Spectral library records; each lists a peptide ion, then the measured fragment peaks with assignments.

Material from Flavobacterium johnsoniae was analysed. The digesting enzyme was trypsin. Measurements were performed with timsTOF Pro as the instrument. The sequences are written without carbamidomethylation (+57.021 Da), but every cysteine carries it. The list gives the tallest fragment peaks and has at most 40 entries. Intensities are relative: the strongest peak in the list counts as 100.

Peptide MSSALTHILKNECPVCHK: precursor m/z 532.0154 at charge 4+
246.103 15.9
248.152 15.0
331.620 25.4
401.183 24.4
444.205 18.3 <y3>
460.242 16.1
461.552 21.3
484.801 16.5
489.788 30.1
495.000 18.3
499.757 27.2
501.791 16.7
509.324 17.5
512.260 16.9 <y12+++>
522.225 26.8 <y8++>
577.763 16.7 <y9-NH3++>
586.270 17.7 <y9++>
598.824 15.7 <b11++>
624.625 16.3
625.334 16.7
630.320 41.7
634.998 30.1
637.665 16.5
640.322 98.4 <y5>
659.331 39.8
669.328 29.5
678.844 17.5
688.819 15.0
691.348 17.1
711.385 15.7
734.400 17.5
741.413 23.2
810.894 17.5
855.923 17.9
890.944 22.6
929.398 25.2 <y7>
1534.751 33.7 <y12>
1635.818 57.3 <y13>
1906.987 41.1 <y16>
1993.997 100.0 <y17>
Chance of being right: 99%

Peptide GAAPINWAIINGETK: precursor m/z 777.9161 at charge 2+
325.183 19.3
410.240 7.7 <b5>
481.192 3.9
507.251 7.9 <b6-NH3>
510.312 3.8
516.354 3.7
521.270 5.0
536.737 5.1
548.259 6.9
548.275 6.4 <y5>
582.305 12.4 <int(PINWA)>
585.254 3.6
586.803 3.5
625.764 5.1
650.350 3.6
661.346 31.0 <y6>
669.849 7.1 <y12-NH3++>
693.327 3.5 <b7-NH3>
696.389 5.9
702.019 3.5
711.365 5.8
734.894 3.2
753.820 4.2
764.384 6.6 <b8-NH3>
770.830 6.2
774.432 3.7 <y7>
775.430 4.1
775.451 5.5
779.843 18.8
782.398 3.5
799.396 6.0
845.467 28.0 <y8>
894.403 3.6
894.480 5.5 <b9>
965.176 4.1
1032.564 9.1
1145.587 11.8 <y10>
1146.587 14.1 <y10 isotope>
1355.731 100.0 <y12>
1426.764 34.4 <y13>
Chance of being right: 99%

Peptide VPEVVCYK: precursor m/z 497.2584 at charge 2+
310.181 2.1 <y2>
326.169 2.5 <b3>
357.173 2.5
361.182 2.8
379.199 2.3
425.244 4.9 <b4>
438.719 3.8 <y7-H2O++>
447.462 4.3
448.501 2.4
466.266 2.8
470.210 6.5 <y3>
472.210 2.1
488.315 2.8
498.915 5.9
501.235 2.2
503.272 4.4
532.344 2.9
538.253 2.5
551.806 2.5
552.215 2.3
569.274 20.5 <y4>
570.268 3.6
572.264 2.4
585.275 6.0
589.372 2.3
602.784 4.3
642.300 2.3
649.262 2.4
651.273 2.4
668.339 30.3 <y5>
668.405 2.2
674.412 2.6
684.317 2.2
732.411 2.3
775.336 2.5
781.374 2.9
797.385 28.0 <y6>
894.438 100.0 <y7>
895.470 2.7
924.589 3.3
Chance of being right: 99%